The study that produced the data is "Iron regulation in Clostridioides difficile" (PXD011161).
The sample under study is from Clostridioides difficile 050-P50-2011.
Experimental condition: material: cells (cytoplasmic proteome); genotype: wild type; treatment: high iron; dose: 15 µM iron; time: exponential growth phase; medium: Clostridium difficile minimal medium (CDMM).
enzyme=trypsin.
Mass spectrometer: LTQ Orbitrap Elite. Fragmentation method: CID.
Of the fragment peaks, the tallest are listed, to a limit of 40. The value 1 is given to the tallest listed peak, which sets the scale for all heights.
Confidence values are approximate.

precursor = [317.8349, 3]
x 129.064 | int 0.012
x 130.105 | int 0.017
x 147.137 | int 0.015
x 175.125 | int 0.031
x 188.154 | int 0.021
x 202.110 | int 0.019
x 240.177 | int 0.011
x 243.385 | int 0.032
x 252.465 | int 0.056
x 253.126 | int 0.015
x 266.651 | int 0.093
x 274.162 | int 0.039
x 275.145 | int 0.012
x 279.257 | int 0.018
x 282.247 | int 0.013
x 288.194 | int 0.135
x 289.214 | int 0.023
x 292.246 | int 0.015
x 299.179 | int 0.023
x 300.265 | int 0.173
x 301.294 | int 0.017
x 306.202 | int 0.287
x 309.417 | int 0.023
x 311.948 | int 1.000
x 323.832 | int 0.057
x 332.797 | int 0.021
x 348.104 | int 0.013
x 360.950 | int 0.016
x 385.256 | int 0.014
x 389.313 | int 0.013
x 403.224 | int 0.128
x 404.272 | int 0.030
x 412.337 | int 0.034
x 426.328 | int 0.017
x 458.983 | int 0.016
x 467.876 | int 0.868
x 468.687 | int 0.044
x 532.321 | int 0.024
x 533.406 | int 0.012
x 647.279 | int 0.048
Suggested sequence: QKYEDLR [very likely, 90%]
Theoretical neutral mass: 950.4821 Da
Matched intensity: 11%
Measured neutral mass: 950.483 Da
Labelled peaks:
175.125	y1
288.194	y2
403.224	y3
275.145	b4++
202.110	b3-NH3++
647.279	b5-NH3